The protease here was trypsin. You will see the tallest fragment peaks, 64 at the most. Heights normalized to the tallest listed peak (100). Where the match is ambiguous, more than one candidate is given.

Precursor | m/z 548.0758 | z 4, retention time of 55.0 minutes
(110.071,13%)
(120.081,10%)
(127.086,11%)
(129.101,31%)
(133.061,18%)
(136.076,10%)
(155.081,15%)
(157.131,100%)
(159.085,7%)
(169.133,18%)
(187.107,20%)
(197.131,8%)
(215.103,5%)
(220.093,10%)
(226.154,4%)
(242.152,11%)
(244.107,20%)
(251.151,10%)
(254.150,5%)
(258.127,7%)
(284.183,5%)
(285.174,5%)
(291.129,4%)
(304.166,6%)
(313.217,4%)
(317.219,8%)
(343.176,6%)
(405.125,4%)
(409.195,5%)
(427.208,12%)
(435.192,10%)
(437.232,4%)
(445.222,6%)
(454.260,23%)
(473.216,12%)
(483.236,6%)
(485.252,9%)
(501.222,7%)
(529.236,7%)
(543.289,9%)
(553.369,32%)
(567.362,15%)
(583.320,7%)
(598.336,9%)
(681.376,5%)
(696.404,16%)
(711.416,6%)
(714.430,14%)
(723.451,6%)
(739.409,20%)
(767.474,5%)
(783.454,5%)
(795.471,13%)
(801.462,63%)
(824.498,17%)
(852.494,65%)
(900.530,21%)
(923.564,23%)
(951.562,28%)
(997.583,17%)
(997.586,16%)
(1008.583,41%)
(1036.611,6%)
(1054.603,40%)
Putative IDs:
1) ALGVETRPVLVGPVSFLHLGK (prob. 90%)
Mods: none | Formula: C102H169N27O26 | Theoretical neutral mass: 2188.2732 Da | Intensity explained: 31% | Cleavages seen: 9 of 20 | Measured neutral mass: 2188.274 Da | Residues the ladder does not order: A1-G3, V4-L10, L17-H18, L19-K21
Ion assignments:
(110.071,13%) <imm. H>
(120.081,10%) <imm. F>
(127.086,11%) <unassigned>
(129.101,31%) <y1-H2O>
(133.061,18%) <unassigned>
(136.076,10%) <unassigned>
(155.081,15%) <unassigned>
(157.131,100%) <unassigned>
(159.085,7%) <unassigned>
(169.133,18%) <unassigned>
(187.107,20%) <y2-NH3>
(197.131,8%) <unassigned>
(215.103,5%) <unassigned>
(220.093,10%) <unassigned>
(226.154,4%) <unassigned>
(242.152,11%) <b3>
(244.107,20%) <unassigned>
(251.151,10%) <unassigned>
(254.150,5%) <internal VGP>
(258.127,7%) <unassigned>
(284.183,5%) <y5 2+>
(285.174,5%) <unassigned>
(291.129,4%) <unassigned>
(304.166,6%) <unassigned>
(313.217,4%) <unassigned>
(317.219,8%) <y3>
(343.176,6%) <unassigned>
(405.125,4%) <unassigned>
(409.195,5%) <unassigned>
(427.208,12%) <unassigned>
(435.192,10%) <unassigned>
(437.232,4%) <unassigned>
(445.222,6%) <unassigned>
(454.260,23%) <unassigned>
(473.216,12%) <unassigned>
(483.236,6%) <unassigned>
(485.252,9%) <internal SFLH>
(501.222,7%) <unassigned>
(529.236,7%) <unassigned>
(543.289,9%) <unassigned>
(553.369,32%) <unassigned>
(567.362,15%) <y5>
(583.320,7%) <unassigned>
(598.336,9%) <unassigned>
(681.376,5%) <internal PVSFLH>
(696.404,16%) <unassigned>
(711.416,6%) <unassigned>
(714.430,14%) <y6>
(723.451,6%) <unassigned>
(739.409,20%) <unassigned>
(767.474,5%) <unassigned>
(783.454,5%) <y7-H2O>
(795.471,13%) <unassigned>
(801.462,63%) <y7>
(824.498,17%) <unassigned>
(852.494,65%) <unassigned>
(900.530,21%) <y8>
(923.564,23%) <unassigned>
(951.562,28%) <unassigned>
(997.583,17%) <y9>
(997.586,16%) <unassigned>
(1008.583,41%) <unassigned>
(1036.611,6%) <b10>
(1054.603,40%) <y10>